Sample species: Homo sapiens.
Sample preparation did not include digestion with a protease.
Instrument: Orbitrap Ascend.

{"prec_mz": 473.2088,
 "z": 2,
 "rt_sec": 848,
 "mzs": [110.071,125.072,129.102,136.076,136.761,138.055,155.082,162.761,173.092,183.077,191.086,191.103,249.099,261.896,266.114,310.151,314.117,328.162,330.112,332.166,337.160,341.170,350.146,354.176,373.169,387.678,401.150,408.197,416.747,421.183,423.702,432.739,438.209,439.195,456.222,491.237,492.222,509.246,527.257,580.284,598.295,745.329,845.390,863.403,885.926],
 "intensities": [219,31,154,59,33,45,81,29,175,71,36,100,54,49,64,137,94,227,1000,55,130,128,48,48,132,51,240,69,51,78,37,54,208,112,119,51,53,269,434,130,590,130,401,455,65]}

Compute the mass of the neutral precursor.
First m/z − 1.00728, then × 2: 944.403 Da.

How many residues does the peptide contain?
It contains 9 residues.

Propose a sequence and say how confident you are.
EAM(+15.99)AAQHTA
Chance of being right: 0.99

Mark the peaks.
110.071 immonium H | 173.092 a2 | 183.077 b2-18 | 191.103 y2 | 310.151 y3-18 | 328.162 y3 | 330.112 b3-18 | 337.160 internal-AQH | 341.170 y7-64^2+ | 373.169 y7^2+ | 401.150 b4-18 | 408.197 internal-AAQH | 438.209 y4-18 | 439.195 y4-17 | 456.222 y4 | 509.246 y5-18 | 527.257 y5 | 580.284 y6-18 | 598.295 y6 | 745.329 y7

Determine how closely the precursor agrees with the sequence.
Theory gives m/z 473.2084; the error is then +0.9 ppm.

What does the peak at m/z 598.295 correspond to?
Ion: y6. m/z: 598.295. Corresponds to the last 6 residues (AAQHTA), charge 1+.

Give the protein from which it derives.
Nuclear mitotic apparatus protein 1 (NUMA1, Q14980), residues 791 to 799.

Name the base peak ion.
m/z 330.112 is due to b3-18, that is, the first 3 residues (EAM), charge 1+ after loss of water.